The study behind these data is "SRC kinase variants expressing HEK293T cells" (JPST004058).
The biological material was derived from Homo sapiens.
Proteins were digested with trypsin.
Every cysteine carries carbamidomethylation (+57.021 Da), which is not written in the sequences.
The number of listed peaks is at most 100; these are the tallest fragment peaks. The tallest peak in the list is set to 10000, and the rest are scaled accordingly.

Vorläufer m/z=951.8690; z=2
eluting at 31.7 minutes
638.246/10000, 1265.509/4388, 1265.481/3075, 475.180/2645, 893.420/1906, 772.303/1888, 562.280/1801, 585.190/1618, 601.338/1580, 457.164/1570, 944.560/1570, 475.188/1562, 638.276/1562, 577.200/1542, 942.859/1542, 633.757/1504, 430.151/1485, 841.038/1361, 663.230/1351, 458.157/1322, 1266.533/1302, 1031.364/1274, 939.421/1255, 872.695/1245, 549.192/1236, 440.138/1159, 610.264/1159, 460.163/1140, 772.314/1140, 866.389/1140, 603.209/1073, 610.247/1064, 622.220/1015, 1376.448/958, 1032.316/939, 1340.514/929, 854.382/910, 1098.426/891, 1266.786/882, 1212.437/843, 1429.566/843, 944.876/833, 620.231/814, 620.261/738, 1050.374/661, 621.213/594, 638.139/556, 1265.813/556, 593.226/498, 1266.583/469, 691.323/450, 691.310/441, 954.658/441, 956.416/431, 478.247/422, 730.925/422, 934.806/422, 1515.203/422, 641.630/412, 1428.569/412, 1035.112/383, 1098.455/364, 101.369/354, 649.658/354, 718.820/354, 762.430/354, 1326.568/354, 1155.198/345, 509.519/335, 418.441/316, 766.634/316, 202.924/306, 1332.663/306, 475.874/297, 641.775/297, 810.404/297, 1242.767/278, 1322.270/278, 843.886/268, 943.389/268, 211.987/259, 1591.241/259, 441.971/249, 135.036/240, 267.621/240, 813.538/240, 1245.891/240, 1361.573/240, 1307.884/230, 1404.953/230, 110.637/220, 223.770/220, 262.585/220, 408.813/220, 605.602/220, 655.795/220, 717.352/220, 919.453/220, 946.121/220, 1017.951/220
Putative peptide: SSDANYPAY[Phospho]YESWNR
Match confidence: strong, 90%
Not ruled out: -
Elemental formula: C81H108N21O31P | Precursor error: -1.2 ppm | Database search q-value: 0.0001 | Precursor neutral mass: 1901.723 Da | Order not shown by the fragments: S1-N5, P7-Y9, S12-R15
Assignments: 562.280 (y4) | 691.310 (y5) | 854.382 (y6) | 1265.509 (y9) | 1428.569 (y10) | 475.180 (b5) | 638.246 (b6) | 1212.437 (b10) | 457.164 (b5-18) | 458.157 (b5-17) | 620.231 (b6-18) | 621.213 (b6-17) | 1031.364 (b9-18) | 610.247 (a6) | 942.859 (precursor-18^2)